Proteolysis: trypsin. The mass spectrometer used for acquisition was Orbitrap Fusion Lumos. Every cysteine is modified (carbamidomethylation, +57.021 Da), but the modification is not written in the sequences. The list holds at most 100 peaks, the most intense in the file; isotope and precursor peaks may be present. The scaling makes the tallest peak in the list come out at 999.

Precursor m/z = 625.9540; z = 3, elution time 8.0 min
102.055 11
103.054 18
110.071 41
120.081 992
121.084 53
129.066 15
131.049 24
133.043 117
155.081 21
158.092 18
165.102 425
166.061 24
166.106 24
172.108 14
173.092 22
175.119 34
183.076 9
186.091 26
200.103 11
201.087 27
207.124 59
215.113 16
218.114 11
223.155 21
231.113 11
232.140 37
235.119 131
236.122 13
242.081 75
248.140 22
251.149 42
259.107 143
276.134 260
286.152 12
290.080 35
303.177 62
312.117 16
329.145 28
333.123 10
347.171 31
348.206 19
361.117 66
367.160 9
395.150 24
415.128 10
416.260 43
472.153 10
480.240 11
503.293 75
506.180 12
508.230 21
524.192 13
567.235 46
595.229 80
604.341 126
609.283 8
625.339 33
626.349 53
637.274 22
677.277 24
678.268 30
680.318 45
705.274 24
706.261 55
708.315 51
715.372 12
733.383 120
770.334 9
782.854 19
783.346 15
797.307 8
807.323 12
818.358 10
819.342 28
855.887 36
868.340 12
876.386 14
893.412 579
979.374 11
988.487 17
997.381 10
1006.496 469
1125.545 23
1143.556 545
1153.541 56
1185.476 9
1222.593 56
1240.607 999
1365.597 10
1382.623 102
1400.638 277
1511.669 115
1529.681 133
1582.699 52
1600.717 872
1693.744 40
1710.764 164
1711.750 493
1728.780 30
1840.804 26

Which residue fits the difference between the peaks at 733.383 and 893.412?
The gap amounts to 160.029; the matching residue is cysteine (C) with carbamidomethylation at residue mass 160.031.

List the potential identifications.
FQAECPHLCETSLAGR - 0.99

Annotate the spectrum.
imm. E 102.055, imm. H 110.071, imm. F 120.081, imm. F isotope 121.084, int(AG) 129.066, imm. C(cam) 133.043, y1-NH3 158.092, int(QA-CO) 172.108, int(AE-CO) 173.092, y1 175.119, int(AE-H2O) 183.076, int(QA) 200.103, int(AE) 201.087, int(PH-CO) 207.124, y2-NH3 215.113, int(HL-CO) 223.155, y2 232.140, int(PH) 235.119, int(PH) isotope 236.122, a2 248.140, int(HL) 251.149, b2-NH3 259.107, b2 276.134, y3-NH3 286.152, int(EC) 290.080, y3 303.177, int(QAE) 329.145, b3 347.171, int(AEC) 361.117, int(CPH) 395.150, y4 416.260, y5 503.293, int(CPHL) 508.230, int(ECPH) 524.192, y6 604.341, int(PHLCE) 637.274, y7-H2O 715.372, y7 733.383, y15-H2O^2+ 855.887, y8-NH3 876.386, y8 893.412, y9-H2O 988.487, y9 1006.496, y10-H2O 1125.545, y10 1143.556, y11-H2O 1222.593, y11 1240.607, y12-H2O 1382.623, y12 1400.638, y13-H2O 1511.669, y13 1529.681, y14-H2O 1582.699, y14 1600.717, y15-H2O 1710.764, y15-NH3 1711.750, y15 1728.780

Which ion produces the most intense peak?
The ion observed at m/z 1240.607 is y11. It represents the last 11 residues (PHLCETSLAGR), charge 1+.

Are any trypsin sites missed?
It has none.

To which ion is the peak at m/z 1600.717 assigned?
Ion y14 is the peak at m/z 1600.717: the last 14 residues (AECPHLCETSLAGR), charge 1+.

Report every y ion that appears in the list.
y1, y2, y3, y4, y5, y6, y7, y8, y9, y10, y11, y12, y13, y14 and y15.